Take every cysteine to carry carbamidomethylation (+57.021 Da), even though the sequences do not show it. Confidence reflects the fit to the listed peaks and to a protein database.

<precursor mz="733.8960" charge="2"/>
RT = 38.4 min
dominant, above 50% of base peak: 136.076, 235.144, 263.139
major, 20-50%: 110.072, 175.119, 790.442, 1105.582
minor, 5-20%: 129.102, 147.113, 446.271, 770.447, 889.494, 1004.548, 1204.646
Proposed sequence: YVVTDVTKDGTLR
How sure: 99%
Calculated monoisotopic mass: 1465.7777 Da | Error: -0.1 ppm
Peak assignments: y1 +R 175.119; y4 +GTL 446.271; y7 +TKD 790.442; y8 +V 889.494; y9 +D 1004.548; y10 +T 1105.582; y11 +V 1204.646; b2 +YV 263.139; a2 235.144; imm Y 136.076

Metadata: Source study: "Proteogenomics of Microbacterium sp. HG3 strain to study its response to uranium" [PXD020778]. Source species: Microbacterium sp. Sample conditions: strain: HG3. Proteolytic enzyme: trypsin. These spectra were measured on Q Exactive HF.